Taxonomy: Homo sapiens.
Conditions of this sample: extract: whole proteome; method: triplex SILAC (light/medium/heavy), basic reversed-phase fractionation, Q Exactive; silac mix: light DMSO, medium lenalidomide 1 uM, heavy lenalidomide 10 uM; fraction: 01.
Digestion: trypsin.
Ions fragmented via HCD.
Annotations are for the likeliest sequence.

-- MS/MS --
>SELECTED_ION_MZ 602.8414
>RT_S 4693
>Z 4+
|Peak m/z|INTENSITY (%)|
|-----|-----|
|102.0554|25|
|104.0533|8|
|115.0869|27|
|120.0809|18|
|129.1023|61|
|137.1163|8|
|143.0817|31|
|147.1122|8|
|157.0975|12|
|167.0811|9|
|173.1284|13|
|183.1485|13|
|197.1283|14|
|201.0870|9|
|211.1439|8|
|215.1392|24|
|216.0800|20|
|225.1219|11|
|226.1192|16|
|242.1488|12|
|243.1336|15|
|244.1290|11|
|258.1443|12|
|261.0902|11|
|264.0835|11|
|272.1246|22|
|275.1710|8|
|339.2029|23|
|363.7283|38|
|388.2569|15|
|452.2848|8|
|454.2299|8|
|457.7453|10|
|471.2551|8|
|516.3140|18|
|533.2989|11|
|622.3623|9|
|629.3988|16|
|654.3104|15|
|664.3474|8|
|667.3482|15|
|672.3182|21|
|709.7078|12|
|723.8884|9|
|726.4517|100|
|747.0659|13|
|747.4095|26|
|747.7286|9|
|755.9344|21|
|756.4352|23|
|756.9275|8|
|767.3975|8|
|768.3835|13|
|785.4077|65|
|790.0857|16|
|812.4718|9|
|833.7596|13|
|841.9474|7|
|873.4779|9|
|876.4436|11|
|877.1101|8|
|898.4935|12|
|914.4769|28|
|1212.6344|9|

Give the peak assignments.
y1 +K = 147.11 | y2 +Q = 275.17 | y3 +I = 388.26 | y4 +Q = 516.31 | y5 +I = 629.40 | y6 +P = 726.45 | y6++ = 363.73 | y13++ = 755.93 | y14++ +L = 812.47 | b2 +DK = 244.13 | b6 = 672.32 | b7 +L = 785.41 | b8 +L = 898.49 | b11 +NTV = 1212.63 | b15++ = 841.95 | y1-H2O = 129.10 | y2-NH3 = 258.14 | y13-NH3++ = 747.41 | b2-H2O = 226.12 | b6-H2O = 654.31 | b7-H2O = 767.40 | b7-NH3 = 768.38 | internal-LP-CO = 183.15 | internal-TL-H2O = 197.13 | internal-LP = 211.14 | internal-TL = 215.14 | internal-IQ = 242.15 | internal-PIQ = 339.20 | internal-LPIQ = 452.28 | internal-KDNL = 471.26 | Imm-E = 102.06 | y13++ isotope = 756.44

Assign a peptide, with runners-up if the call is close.
DKPTETLLNTVKDNLPIQIQK
P(correct): 0.99
Other candidates: -

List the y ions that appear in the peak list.
y1, y2, y3, y4, y5, y6, y13 and y14.

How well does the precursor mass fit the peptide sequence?
Calculated m/z 602.8403 implies an error of +1.8 ppm.

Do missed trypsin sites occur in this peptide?
1 altogether: after K12.